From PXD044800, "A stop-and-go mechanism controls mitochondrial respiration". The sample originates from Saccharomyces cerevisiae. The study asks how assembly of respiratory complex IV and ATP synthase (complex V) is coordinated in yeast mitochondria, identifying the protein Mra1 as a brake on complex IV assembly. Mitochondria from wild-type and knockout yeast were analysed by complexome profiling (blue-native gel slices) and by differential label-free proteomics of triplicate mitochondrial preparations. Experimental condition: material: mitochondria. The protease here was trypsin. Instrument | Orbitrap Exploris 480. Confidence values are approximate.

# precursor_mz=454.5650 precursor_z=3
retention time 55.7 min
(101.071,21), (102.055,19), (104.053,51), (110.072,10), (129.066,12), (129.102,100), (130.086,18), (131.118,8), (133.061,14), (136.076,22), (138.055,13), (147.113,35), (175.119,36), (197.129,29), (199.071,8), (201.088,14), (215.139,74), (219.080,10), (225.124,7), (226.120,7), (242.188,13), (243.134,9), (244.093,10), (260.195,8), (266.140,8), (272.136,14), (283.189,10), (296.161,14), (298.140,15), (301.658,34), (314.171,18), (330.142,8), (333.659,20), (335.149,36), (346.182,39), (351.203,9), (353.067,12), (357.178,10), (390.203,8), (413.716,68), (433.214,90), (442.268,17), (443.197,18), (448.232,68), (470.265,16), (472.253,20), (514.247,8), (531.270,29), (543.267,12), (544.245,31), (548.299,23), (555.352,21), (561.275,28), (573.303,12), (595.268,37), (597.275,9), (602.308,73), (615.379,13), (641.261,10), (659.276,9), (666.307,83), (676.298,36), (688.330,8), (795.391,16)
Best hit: LKAELMDQSGNR
Match confidence: 0.99
Runners-up: nothing close
Chemical formula: C55H96N18O20S
Monoisotopic mass: 1360.6769 Da
Precursor mass error: -2.7 ppm
Bond coverage: 8 of 11
Source protein: Uncharacterized mitochondrial membrane protein FMP10 (FMP10, P40098)
Protein's organism: Saccharomyces cerevisiae
Order not fixed by the main ion series: L1-K2, A3-E4, G10-N11
Fragment ions:
(101.071,21) [immonium Q], (102.055,19) [immonium E], (104.053,51) [immonium M], (110.072,10) [n/a], (129.066,12) [n/a], (129.102,100) [n/a], (130.086,18) [n/a], (131.118,8) [n/a], (133.061,14) [n/a], (136.076,22) [n/a], (138.055,13) [n/a], (147.113,35) [n/a], (175.119,36) [y1+], (197.129,29) [n/a], (199.071,8) [n/a], (201.088,14) [n/a], (215.139,74) [n/a], (219.080,10) [n/a], (225.124,7) [n/a], (226.120,7) [n/a], (242.188,13) [b2+], (243.134,9) [n/a], (244.093,10) [n/a], (260.195,8) [n/a], (266.140,8) [n/a], (272.136,14) [y2-NH3+], (283.189,10) [n/a], (296.161,14) [n/a], (298.140,15) [n/a], (301.658,34) [n/a], (314.171,18) [n/a], (330.142,8) [y6-NH3++], (333.659,20) [n/a], (335.149,36) [n/a], (346.182,39) [y3+], (351.203,9) [n/a], (353.067,12) [n/a], (357.178,10) [n/a], (390.203,8) [n/a], (413.716,68) [n/a], (433.214,90) [y4+], (442.268,17) [b4+], (443.197,18) [n/a], (448.232,68) [n/a], (470.265,16) [n/a], (472.253,20) [n/a], (514.247,8) [n/a], (531.270,29) [n/a], (543.267,12) [y5-H2O+], (544.245,31) [y5-NH3+], (548.299,23) [n/a], (555.352,21) [b5+], (561.275,28) [y5+], (573.303,12) [n/a], (595.268,37) [n/a], (597.275,9) [n/a], (602.308,73) [n/a], (615.379,13) [n/a], (641.261,10) [n/a], (659.276,9) [y6-NH3+], (666.307,83) [n/a], (676.298,36) [y6+], (688.330,8) [n/a], (795.391,16) [n/a]
Probably co-isolated: ELAM(ox)LC(cam)R (2+), giving 243.134 [b2+], 314.171 [b3+], 335.149 [y2+], 448.232 [y3+], 595.268 [y4+], 666.307 [y5+]